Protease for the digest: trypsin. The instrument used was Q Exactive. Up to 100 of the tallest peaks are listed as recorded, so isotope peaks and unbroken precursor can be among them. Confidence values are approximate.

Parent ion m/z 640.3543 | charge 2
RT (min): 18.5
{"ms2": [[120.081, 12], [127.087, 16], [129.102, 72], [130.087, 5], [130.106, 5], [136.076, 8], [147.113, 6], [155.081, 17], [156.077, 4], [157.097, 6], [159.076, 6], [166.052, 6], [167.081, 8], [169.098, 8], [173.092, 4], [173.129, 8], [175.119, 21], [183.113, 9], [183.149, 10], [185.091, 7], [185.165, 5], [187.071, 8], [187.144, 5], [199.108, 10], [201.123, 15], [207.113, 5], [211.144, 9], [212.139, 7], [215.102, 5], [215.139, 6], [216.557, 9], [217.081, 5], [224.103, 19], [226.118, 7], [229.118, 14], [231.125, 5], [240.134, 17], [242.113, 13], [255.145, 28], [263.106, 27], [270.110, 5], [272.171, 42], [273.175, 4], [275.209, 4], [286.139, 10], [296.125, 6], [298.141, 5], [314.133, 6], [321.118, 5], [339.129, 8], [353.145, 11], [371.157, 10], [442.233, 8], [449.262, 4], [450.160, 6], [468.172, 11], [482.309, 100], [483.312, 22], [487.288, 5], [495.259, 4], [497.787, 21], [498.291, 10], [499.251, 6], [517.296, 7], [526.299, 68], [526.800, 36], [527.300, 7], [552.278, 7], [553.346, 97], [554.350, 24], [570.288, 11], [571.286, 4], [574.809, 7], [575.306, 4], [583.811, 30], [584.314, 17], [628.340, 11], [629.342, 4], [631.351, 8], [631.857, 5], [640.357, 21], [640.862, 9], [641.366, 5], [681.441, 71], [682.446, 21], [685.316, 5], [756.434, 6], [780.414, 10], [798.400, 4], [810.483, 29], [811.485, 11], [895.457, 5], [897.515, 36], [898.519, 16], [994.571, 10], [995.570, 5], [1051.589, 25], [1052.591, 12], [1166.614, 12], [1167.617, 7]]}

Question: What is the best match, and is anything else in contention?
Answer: IDGPSEKAPIPR
Match confidence: 99%
Close rivals: none

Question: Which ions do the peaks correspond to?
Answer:
127.09 int GP-CO
155.08 int GP
157.10 int PS-CO
167.08 int PS-H2O
169.10 int AP
175.12 y1
183.15 int PI-CO
185.09 int PS
201.12 a2
211.14 int PI
217.08 int SE
224.10 int GPS-H2O
229.12 b2
242.11 int GPS
255.15 y2-NH3
270.11 int DGP
272.17 y2
273.18 y2 isotope
286.14 b3
296.13 int PSE-H2O
314.13 int PSE
371.16 int GPSE
442.23 int PSEK
449.26 y8²⁺
482.31 y4
483.31 y4 isotope
497.79 y9²⁺
498.29 y9²⁺ isotope
517.30 y10-H2O²⁺
526.30 y10²⁺
526.80 y10²⁺ isotope
527.30 y10²⁺ 2nd isotope
553.35 y5
554.35 y5 isotope
574.81 y11-H2O²⁺
575.31 y11-H2O²⁺ isotope
583.81 y11²⁺
584.31 y11²⁺ isotope
631.35 p-H2O²⁺
631.86 p-H2O²⁺ isotope
640.36 p²⁺
640.86 p²⁺ isotope
641.37 p²⁺ 2nd isotope
681.44 y6
682.45 y6 isotope
798.40 b8
810.48 y7
811.49 y7 isotope
895.46 b9
897.52 y8
898.52 y8 isotope
994.57 y9
995.57 y9 isotope
1051.59 y10
1052.59 y10 isotope
1166.61 y11
1167.62 y11 isotope